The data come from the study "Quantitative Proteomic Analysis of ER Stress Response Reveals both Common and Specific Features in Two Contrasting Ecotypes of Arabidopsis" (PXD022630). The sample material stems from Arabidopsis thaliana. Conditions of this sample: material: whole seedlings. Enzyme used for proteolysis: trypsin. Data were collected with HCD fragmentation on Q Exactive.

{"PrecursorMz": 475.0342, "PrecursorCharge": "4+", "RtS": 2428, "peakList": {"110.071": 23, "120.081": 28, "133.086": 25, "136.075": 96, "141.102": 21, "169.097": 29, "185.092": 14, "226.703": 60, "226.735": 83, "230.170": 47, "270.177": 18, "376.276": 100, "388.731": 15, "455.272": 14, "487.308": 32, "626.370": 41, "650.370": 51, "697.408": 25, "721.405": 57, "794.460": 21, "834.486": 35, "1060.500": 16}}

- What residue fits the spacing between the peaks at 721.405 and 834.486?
  Taking the difference yields 113.081, in agreement with leucine or isoleucine (L/I), residue mass 113.084.

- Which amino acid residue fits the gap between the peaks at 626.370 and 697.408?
  Difference 71.038, in line with alanine (A) (residue mass 71.037).

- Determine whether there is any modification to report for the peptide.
  Yes, the peptide carries a TMT 6/10/11-plex tag on the N-terminus and a TMT 6/10/11-plex tag on K14.

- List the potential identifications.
  (tmt)-LGSYALVGLPASYK(tmt)
Confidence: 99%

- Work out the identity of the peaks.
  136.075	Imm-Y
141.102	internal-PA-28
169.097	internal-PA
230.170	whole tag
270.177	internal-LVG
376.276	y1
388.731	y5-18^2
487.308	b3
626.370	y3
650.370	b4
697.408	y4
721.405	b5
794.460	y5
834.486	b6

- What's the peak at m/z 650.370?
  The ion observed at m/z 650.370 is b4. It represents the first 4 residues (LGSY), charge 1+.

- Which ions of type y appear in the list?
  y1, y3, y4 and y5.

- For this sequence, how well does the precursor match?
  Error in ppm: -2.6 (calculated m/z 475.0354).

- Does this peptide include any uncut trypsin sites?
  Missed cleavages: none.